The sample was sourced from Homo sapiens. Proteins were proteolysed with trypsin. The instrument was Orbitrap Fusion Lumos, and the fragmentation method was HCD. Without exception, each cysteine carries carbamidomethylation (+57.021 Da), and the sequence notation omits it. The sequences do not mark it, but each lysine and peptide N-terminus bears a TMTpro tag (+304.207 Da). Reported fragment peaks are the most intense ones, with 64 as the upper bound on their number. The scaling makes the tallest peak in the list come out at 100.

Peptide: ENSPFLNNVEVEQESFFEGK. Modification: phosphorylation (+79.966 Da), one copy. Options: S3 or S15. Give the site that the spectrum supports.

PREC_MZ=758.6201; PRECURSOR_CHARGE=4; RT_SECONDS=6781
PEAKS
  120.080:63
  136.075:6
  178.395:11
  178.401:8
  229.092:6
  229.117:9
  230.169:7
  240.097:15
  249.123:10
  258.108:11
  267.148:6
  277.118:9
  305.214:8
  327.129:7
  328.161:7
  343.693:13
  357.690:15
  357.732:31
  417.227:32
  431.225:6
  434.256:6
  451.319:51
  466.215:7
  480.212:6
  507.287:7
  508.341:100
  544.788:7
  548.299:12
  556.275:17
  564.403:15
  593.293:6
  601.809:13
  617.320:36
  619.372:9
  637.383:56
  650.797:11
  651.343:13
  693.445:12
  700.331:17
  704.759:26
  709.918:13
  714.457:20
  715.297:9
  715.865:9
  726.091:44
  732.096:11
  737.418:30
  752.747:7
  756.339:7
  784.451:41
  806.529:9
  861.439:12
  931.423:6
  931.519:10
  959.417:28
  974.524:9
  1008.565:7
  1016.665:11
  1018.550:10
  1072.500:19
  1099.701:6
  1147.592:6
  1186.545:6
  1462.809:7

It is on S3, making the peptide ENS[Phospho]PFLNNVEVEQESFFEGK. When tested against b5 at 959.417, y6 at 1018.550 and b6 at 1072.500, the placement at S3 holds and the placement at S15 does not.

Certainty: confident, 99%
Identified fragments:
| m/z | ion |
|---|---|
| 451.319 | y1 +K |
| 508.341 | y2 +G |
| 637.383 | y3 +E |
| 784.451 | y4 +F |
| 931.519 | y5 +F |
| 1018.550 | y6 +S |
| 1147.592 | y7 +E |
| 434.256 | b1 +E |
| 548.299 | b2 +N |
| 715.297 | b3 +S[Phospho] |
| 959.417 | b5 +PF |
| 1072.500 | b6 +L |
| 1186.545 | b7 +N |
| 619.372 | y3-H2O |
| 617.320 | b3-H3PO4 |
| 861.439 | b5-H3PO4 |
| 974.524 | b6-H3PO4 |
| 931.423 | a5 |
| 229.092 | NN internal |
| 229.117 | VE internal |
| 240.097 | EQ-H2O internal |
| 249.123 | FE-CO internal |
| 258.108 | EQ internal |
| 277.118 | FE internal |
| 328.161 | NNV internal |
| 120.080 | immonium F |
| 305.214 | whole tag |